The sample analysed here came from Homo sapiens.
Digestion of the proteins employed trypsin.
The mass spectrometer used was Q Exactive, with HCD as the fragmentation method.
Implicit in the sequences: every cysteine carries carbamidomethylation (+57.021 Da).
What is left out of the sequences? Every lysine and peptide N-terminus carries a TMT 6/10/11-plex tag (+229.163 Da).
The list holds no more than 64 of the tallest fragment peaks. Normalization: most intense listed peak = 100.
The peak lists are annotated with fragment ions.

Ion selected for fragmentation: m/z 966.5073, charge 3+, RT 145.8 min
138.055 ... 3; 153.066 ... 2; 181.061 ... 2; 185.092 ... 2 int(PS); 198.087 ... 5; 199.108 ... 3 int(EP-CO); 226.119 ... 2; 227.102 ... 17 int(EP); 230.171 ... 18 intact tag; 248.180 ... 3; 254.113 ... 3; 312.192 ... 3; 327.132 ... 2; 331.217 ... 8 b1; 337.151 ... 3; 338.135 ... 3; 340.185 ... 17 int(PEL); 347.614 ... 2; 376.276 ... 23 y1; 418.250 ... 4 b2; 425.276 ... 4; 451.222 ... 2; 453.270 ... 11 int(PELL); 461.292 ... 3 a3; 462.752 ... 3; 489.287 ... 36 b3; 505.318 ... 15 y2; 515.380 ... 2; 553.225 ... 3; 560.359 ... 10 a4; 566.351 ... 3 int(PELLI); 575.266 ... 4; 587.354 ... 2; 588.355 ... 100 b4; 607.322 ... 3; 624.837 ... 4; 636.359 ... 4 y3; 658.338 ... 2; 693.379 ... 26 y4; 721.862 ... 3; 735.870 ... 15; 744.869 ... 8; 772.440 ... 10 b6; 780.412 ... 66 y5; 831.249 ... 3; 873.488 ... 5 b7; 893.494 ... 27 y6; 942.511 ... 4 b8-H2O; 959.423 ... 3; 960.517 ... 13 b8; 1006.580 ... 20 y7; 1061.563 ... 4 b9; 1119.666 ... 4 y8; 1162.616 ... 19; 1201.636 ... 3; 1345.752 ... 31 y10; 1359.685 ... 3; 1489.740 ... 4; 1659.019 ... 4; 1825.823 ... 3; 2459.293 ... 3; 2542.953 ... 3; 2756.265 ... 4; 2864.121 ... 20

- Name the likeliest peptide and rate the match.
  TSAVPSTSTM[+15.9949]SQEPELLISGMEK
Estimated probability: 0.90

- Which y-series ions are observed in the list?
  y1, y2, y3, y4, y5, y6, y7, y8 and y10.

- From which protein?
  Stimulator of interferon genes protein (STING1, Q86WV6), residues 348 to 370.

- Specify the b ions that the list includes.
  b1, b2, b3, b4, b6, b7, b8 and b9.

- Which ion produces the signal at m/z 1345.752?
  m/z 1345.752 is y10: the last 10 residues (PELLISGMEK), charge 1+.